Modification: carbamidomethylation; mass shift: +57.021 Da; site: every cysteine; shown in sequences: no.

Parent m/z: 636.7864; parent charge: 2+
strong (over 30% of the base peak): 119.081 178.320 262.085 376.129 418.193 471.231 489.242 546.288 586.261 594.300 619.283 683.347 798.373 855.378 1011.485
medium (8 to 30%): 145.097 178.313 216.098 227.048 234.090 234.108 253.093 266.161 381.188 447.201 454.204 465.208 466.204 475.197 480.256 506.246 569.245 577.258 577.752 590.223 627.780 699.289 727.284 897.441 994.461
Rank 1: TCNVDHKPSNT [near certain]
Error: +1.4 ppm; Precursor neutral mass: 1271.558 Da; Order not fixed by the main ion series: P8-S9
Fragment assignments:
216.10 y2-H2O
234.09 a2
234.11 y2
253.09 internal-DH
262.09 b2
266.16 internal-HK
376.13 b3
381.19 internal-DHK
418.19 y4
447.20 a4
466.20 internal-NVDH
475.20 b4
480.26 internal-VDHK
506.25 y9^2
546.29 y5
577.26 b10^2
577.75 y10-NH3^2
586.26 y10^2
590.22 b5
627.78 parent-H2O^2
683.35 y6
699.29 a6
727.28 b6
798.37 y7
855.38 b7
897.44 y8
994.46 y9-NH3
1011.49 y9

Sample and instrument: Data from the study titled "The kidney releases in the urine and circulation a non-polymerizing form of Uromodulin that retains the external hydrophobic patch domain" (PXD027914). Taxon: Homo sapiens. Experimental condition: method: Orbitrap Fusion Lumos, chymotrypsin digest, EThcD. The protein sample was treated with chymotrypsin for digestion. Fragmentation method: HCD.